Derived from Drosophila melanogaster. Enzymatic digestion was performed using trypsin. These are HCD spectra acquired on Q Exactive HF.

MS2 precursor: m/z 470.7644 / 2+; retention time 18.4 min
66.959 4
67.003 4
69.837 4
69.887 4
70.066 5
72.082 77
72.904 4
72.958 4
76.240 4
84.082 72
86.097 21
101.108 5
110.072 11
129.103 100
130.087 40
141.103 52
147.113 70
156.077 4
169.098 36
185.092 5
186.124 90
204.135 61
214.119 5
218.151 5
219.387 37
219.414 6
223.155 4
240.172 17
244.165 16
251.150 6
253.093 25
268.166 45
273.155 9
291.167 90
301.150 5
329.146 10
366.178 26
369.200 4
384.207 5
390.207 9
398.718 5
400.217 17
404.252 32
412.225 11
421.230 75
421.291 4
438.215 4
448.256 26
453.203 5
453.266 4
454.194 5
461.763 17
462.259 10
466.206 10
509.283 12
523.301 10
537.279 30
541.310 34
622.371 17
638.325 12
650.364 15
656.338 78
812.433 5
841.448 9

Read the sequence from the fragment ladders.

The precursor has m/z 470.7644 and charge 2+, which gives a neutral mass of 939.514 Da.

y ladder as read from the C-terminus, with water plus a proton (19.018) as the base:
y1 147.113: +128.095 = K
y2 204.135: +57.022 = G
y3 291.167: +87.032 = S
y4 404.252: +113.085 = L/I
y5 541.310: +137.058 = H
y6 656.338: +115.028 = D
y7 841.448: +185.110 = K(+57.02)
Last y ion to whole peptide (MH+): 99.07 = V

b ions read from the N-terminal end; the starting point is a proton (1.007):
b(n) 400.217: +399.210 = an unread stretch
b(n) 537.279: +137.062 = H
b(n) 650.364: +113.085 = L/I
MH+ - H2O - last b ion: 272.15 = an unread stretch

Answer: the peptide is VK[Carbamidomethyl]DHISGK, with calculated mass 939.514 Da. The steps do not tell L from I, so the letters chosen there are not shown by the ladders.

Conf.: fairly high, 90%
Peak identities: 72.08 [Imm-V], 84.08 [Imm-K-17], 86.10 [Imm-L/I], 101.11 [Imm-K], 110.07 [Imm-H], 129.10 [y(1)-18], 130.09 [y(1)-17], 147.11 [y(1)], 186.12 [y(2)-18], 204.14 [y(2)], 223.16 [int. HI-28], 251.15 [int. HI], 253.09 [int. DH], 268.17 [b(2)-17], 273.16 [y(3)-18], 291.17 [y(3)], 301.15 [int. K[Carbamidomethyl]D], 366.18 [int. DHI], 369.20 [b(6)(2+)], 400.22 [b(3)], 404.25 [y(4)], 412.23 [y(7)-18(2+)], 421.23 [y(7)(2+)], 461.76 [precursor-18(2+)], 509.28 [a(4)], 523.30 [y(5)-18], 537.28 [b(4)], 541.31 [y(5)], 622.37 [a(5)], 638.33 [y(6)-18], 650.36 [b(5)], 656.34 [y(6)], 841.45 [y(7)]